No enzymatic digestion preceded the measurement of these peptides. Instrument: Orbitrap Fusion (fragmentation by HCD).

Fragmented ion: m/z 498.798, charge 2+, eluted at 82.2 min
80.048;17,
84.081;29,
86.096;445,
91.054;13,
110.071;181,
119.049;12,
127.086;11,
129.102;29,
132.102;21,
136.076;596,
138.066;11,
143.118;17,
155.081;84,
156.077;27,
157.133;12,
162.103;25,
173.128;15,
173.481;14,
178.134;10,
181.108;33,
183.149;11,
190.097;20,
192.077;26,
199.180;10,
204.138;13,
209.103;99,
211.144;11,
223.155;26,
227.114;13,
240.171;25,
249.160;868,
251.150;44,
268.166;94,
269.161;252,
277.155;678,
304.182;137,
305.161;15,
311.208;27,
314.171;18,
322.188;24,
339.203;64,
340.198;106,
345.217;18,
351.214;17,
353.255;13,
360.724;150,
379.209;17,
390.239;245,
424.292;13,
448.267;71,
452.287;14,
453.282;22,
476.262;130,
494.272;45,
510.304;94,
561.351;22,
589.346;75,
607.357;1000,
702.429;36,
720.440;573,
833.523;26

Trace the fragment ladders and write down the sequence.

The 2+ precursor ion, m/z 498.798, has neutral mass 995.581 Da.

y series, C-terminal residue first, counted from water plus a proton (19.018):
y1 132.102: +113.084 = L/I
y2 269.161: +137.059 = H
y3 340.198: +71.037 = A
y4 453.282: +113.084 = L/I
y5 510.304: +57.022 = G
y6 607.357: +97.053 = P
y7 720.440: +113.083 = L/I
y8 833.523: +113.083 = L/I
The last y ion falls 163.07 short of MH+, which corresponds to Y

b series read N-terminus first; origin at a proton (1.007):
b2 277.155: +276.148 = a gap, perhaps L/I + Y
b3 390.239: +113.084 = L/I

Record: peptide YILPGIAHL, matched; mass 995.580 Da, calculated. These steps cannot tell L from I.

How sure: confident
Peak assignments: 86.096 [Imm-L/I] | 110.071 [Imm-H] | 127.086 [int(PG-CO)] | 132.102 [y1] | 136.076 [Imm-Y] | 155.081 [int(PG)] | 181.108 [int(AH-CO)] | 183.149 [int(LP-CO)] | 209.103 [int(AH)] | 211.144 [int(LP)] | 249.160 [a2] | 251.150 [y2-H2O] | 268.166 [int(LPG)] | 269.161 [y2] | 277.155 [b2] | 304.182 [y6^2] | 322.188 [y3-H2O] | 339.203 [int(PGIA)] | 340.198 [y3] | 360.724 [y7^2] | 379.209 [int(GIAH)] | 390.239 [b3] | 453.282 [y4] | 476.262 [int(PGIAH)] | 510.304 [y5] | 607.357 [y6] | 720.440 [y7] | 833.523 [y8]